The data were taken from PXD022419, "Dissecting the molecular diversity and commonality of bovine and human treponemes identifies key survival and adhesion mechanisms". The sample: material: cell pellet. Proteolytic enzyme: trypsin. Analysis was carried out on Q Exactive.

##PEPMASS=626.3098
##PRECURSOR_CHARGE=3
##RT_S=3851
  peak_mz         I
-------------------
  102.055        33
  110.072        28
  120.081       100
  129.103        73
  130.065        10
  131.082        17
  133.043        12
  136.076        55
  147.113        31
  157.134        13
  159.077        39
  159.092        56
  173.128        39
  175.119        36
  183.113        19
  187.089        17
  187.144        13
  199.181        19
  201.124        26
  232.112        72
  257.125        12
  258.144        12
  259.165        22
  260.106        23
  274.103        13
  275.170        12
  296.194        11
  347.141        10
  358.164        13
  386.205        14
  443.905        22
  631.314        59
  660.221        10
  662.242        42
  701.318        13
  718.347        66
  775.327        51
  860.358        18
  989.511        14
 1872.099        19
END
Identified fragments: y1 +K 147.11 | y2 +Q 275.17 | y6 631.31 | y7 +S 718.35 | y10 +SAL 989.51 | b2 +C[Carbamidomethyl]V 260.11 | b3 +S 347.14 | b6 +ADE 662.24 | b7 +L 775.33 | y1-18 129.10 | y2-17 258.14 | y3-17 386.21 | y7-17 701.32 | a1 133.04 | a2 232.11 | internal SAD 274.10 | imm E 102.06
Ranked matches:
1. C[Carbamidomethyl]VSADELISALSGGNQQK (confidence 99%)
Calculated monoisotopic mass: 1875.8996 Da
Precursor mass error: +4.2 ppm
Bond coverage: 9 of 17
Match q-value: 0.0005
Source protein: Ribose/galactose/methyl galactoside import ATP-binding protein (HMPREF9195_01200, A0AA87NM07)
Protein positions: 388-405
Precursor neutral mass: 1875.908 Da